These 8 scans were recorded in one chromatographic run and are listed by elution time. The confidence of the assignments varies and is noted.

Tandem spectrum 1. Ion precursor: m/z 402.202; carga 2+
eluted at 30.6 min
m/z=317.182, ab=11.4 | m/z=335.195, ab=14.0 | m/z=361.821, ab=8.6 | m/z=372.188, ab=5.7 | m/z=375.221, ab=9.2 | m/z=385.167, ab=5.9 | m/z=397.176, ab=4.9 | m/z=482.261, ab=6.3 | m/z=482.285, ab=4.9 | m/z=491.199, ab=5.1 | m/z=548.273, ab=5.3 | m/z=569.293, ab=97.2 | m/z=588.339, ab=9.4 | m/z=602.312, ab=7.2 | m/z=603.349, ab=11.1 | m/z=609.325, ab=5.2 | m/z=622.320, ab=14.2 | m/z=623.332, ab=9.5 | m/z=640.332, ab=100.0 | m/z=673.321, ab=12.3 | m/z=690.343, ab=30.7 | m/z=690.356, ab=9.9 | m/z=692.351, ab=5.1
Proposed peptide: YASFSTK
Confidence: 99%
Other possibilities: n/a
Peak labels: y3 at 335.20 | y4 at 482.26 | y5 at 569.29 | y6 at 640.33 | y3-H2O at 317.18 | y6-H2O at 622.32

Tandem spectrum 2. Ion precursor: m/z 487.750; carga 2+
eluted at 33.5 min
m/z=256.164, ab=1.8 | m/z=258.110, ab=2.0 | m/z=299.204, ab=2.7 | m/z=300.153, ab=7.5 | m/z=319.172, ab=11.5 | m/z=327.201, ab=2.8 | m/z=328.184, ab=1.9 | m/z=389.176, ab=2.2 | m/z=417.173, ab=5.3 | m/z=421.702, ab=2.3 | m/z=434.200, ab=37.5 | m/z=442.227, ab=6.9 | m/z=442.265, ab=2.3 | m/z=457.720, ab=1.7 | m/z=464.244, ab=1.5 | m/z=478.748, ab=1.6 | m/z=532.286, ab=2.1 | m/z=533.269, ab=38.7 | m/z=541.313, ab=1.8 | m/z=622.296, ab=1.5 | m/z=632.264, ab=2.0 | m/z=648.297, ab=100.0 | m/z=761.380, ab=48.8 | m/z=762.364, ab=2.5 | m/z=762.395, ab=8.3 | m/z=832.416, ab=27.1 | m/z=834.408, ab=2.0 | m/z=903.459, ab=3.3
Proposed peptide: AAALDVN[Deamidated]SGR
Confidence: 99%
Other possibilities: n/a
Peak labels: y3 at 319.17 | y4 at 434.20 | y5 at 533.27 | y6 at 648.30 | y7 at 761.38 | y8 at 832.42 | y9 at 903.46 | b4 at 327.20 | b5 at 442.23 | y4-NH3 at 417.17 | prec-H2O++ at 478.75 | internal-AAL at 256.16

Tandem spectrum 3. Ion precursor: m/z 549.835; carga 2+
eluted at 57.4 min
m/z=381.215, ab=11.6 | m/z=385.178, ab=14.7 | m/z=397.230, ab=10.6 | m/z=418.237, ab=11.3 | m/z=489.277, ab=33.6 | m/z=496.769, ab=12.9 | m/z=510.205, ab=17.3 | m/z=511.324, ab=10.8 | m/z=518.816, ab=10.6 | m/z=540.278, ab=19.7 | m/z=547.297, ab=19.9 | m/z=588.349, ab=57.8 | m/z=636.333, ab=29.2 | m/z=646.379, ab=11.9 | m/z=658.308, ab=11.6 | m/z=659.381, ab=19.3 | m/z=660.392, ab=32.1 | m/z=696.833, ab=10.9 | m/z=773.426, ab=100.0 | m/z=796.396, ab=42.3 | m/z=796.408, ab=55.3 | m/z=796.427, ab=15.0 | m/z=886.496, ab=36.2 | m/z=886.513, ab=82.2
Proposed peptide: VLINAVASVGR
Confidence: 99%
Other possibilities: n/a
Peak labels: y4 at 418.24 | y5 at 489.28 | y6 at 588.35 | y7 at 659.38 | y8 at 773.43 | y9 at 886.51 | b5 at 511.32

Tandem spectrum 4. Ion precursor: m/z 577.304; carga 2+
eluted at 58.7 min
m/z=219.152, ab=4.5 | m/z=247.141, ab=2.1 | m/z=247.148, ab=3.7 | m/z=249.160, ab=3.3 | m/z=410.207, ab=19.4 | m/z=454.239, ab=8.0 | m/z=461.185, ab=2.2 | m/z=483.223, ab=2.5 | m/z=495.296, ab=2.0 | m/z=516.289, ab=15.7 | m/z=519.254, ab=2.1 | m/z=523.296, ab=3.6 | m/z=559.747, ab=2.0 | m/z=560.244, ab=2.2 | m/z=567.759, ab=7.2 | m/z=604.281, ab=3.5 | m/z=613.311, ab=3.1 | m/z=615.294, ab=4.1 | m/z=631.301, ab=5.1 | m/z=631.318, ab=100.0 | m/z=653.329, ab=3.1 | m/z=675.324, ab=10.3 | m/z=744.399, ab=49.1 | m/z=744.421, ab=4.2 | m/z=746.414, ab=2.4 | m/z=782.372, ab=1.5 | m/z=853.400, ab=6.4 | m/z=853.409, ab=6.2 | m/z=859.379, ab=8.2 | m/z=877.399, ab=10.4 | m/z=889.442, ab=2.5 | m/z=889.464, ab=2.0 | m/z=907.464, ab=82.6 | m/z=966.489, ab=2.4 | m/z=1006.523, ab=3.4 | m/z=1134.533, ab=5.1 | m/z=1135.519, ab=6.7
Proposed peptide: FVYLN[Deamidated]GNIGR
Confidence: 99%
Other possibilities: n/a
Peak labels: y5 at 516.29 | y6 at 631.32 | y7 at 744.40 | y8 at 907.46 | y8++ at 454.24 | y9 at 1006.52 | b2 at 247.14 | b3 at 410.21 | b4 at 523.30 | a2 at 219.15 | a4 at 495.30

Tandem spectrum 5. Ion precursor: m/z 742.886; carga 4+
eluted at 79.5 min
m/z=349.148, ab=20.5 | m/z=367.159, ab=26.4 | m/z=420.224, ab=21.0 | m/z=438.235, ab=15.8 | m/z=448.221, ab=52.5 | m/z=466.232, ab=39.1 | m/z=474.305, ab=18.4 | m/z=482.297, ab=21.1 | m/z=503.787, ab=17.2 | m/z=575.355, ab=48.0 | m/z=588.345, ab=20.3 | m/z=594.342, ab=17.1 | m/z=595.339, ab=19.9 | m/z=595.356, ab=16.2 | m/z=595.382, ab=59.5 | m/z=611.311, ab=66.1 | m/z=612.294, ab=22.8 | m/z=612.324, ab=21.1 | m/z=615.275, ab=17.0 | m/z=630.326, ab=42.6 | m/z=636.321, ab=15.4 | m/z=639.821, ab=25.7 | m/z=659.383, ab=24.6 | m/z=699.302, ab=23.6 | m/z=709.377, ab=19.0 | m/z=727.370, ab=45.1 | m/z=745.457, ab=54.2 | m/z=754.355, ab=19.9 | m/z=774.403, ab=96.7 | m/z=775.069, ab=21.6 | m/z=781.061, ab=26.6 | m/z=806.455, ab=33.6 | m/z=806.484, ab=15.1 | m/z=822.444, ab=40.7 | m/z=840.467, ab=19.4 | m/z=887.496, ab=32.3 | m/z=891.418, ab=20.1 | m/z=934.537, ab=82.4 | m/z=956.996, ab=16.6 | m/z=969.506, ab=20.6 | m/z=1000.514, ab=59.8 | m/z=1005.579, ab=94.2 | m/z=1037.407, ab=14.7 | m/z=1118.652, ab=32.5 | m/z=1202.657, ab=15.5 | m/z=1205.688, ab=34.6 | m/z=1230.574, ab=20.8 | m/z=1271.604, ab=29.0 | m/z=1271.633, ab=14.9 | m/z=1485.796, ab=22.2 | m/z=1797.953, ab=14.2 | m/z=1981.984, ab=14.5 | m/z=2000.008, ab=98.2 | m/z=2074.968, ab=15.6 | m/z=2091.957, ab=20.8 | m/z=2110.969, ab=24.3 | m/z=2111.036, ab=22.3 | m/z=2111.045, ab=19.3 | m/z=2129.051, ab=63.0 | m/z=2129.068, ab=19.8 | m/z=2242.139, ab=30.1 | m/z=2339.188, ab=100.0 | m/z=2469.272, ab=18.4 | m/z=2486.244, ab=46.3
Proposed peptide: QPGTVFPLESDGEPVHDFASLGLTAK[Carbamidomethyl]AK
Confidence: 35%
Other possibilities: n/a
Peak labels: y4 at 474.31 | y5 at 575.36 | y7 at 745.46 | y15++ at 806.46 | y17 at 1797.95 | y18++ at 957.00 | y19 at 2000.01 | y19++ at 1000.51 | y20 at 2129.05 | y21 at 2242.14 | y22 at 2339.19 | y23 at 2486.24 | b6 at 630.33 | b7 at 727.37 | b8 at 840.47 | b9 at 969.51 | b20 at 2110.97 | y19-H2O at 1981.98 | y20-H2O at 2111.04 | b4-NH3 at 367.16 | b5-NH3 at 466.23 | b6-H2O at 612.32 | b7-H2O at 709.38 | b8-H2O at 822.44

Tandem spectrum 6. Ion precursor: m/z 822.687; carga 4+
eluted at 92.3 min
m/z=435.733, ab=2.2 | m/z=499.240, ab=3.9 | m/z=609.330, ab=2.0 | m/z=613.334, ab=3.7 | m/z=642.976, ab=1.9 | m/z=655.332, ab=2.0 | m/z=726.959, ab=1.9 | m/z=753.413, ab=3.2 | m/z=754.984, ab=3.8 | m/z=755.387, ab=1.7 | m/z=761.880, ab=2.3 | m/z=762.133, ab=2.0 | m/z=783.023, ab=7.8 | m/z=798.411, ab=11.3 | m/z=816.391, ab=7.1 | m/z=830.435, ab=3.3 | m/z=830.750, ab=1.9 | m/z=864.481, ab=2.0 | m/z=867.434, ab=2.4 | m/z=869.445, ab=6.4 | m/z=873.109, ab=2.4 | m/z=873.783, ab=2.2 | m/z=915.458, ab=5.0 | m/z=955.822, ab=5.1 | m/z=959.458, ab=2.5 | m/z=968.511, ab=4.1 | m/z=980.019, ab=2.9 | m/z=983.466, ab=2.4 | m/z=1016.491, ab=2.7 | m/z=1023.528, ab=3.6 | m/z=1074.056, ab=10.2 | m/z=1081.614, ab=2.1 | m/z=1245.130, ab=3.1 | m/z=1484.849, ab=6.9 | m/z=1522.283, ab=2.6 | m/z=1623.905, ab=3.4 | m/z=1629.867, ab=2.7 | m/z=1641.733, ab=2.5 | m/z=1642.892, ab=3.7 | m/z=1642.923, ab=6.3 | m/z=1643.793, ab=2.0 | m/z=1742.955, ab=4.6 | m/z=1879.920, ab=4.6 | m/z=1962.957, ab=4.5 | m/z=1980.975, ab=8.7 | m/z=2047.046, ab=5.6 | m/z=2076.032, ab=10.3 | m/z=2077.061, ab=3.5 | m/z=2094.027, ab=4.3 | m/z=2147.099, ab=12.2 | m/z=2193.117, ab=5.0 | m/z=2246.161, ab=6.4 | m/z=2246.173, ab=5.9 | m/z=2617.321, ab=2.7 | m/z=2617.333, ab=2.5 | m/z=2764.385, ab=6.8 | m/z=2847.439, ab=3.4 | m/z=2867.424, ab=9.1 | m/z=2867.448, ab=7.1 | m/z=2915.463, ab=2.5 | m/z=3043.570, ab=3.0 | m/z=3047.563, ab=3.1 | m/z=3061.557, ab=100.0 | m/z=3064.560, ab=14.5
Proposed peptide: LLPVTFEGGQVTSTDLK[Carbamidomethyl]DFTLVAGQLEHSK
Confidence: 65%
Other possibilities: LLPVTFEGGQVTSTDLKD[Carbamidomethyl]FTLVAGQLEHSK 5%
Peak labels (top candidate): y5 at 613.33 | y7 at 798.41 | y8 at 869.45 | y9 at 968.51 | y10 at 1081.61 | y14 at 1629.87 | y15 at 1742.96 | y18++ at 1023.53 | y19 at 2147.10 | y19++ at 1074.06 | y20 at 2246.16 | y24 at 2617.32 | y24+++ at 873.11 | y25 at 2764.39 | y26+++ at 955.82 | y28 at 3061.56 | b18++ at 980.02 | y26-H2O at 2847.44 | y28-H2O at 3043.57 | y28-H2O++ at 1522.28

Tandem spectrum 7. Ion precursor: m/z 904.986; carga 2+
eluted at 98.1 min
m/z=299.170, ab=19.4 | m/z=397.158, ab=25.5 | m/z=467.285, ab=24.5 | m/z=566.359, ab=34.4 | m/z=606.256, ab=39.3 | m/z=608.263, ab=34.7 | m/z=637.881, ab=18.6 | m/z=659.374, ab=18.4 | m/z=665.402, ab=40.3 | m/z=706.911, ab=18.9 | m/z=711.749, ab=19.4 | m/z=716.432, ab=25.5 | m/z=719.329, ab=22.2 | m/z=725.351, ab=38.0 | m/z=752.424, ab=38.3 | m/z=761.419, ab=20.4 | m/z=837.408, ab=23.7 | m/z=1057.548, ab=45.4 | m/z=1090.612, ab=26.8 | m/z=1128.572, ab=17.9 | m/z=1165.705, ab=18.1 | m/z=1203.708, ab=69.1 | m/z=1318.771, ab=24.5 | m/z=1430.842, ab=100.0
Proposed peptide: VGPALNLSPQLINLMND
Confidence: 90%
Other possibilities: n/a
Peak labels: y5 at 606.26 | y6 at 719.33 | y9 at 1057.55 | b7 at 665.40 | b8 at 752.42 | b11 at 1090.61 | b12 at 1203.71 | b14 at 1430.84 | internal-ALN at 299.17

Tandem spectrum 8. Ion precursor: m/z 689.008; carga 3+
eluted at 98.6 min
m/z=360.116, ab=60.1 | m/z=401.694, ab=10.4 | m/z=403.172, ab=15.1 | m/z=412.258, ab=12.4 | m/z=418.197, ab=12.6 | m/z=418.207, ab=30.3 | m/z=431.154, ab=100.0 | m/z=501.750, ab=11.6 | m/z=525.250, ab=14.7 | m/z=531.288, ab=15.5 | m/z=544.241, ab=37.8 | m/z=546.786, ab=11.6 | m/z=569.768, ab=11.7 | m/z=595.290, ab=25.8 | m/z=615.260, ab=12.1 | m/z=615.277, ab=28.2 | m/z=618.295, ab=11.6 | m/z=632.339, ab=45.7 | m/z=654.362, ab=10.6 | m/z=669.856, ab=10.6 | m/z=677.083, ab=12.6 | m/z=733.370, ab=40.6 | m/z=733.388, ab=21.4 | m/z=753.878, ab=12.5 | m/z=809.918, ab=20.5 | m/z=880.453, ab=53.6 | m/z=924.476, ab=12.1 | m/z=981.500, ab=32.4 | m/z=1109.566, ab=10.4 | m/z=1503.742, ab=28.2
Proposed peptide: FN[Ammonia-loss]DALANLNQTFTTLENR
Confidence: 70%
Other possibilities: n/a
Peak labels: y3 at 418.21 | y4 at 531.29 | y5 at 632.34 | y6 at 733.39 | y7 at 880.45 | y8 at 981.50 | y9 at 1109.57 | b3 at 360.12 | b4 at 431.15 | b5 at 544.24 | b6 at 615.28 | y13-H2O at 1503.74 | internal-LANL at 412.26

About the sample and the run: The protease used was trypsin. Instrument: timsTOF HT.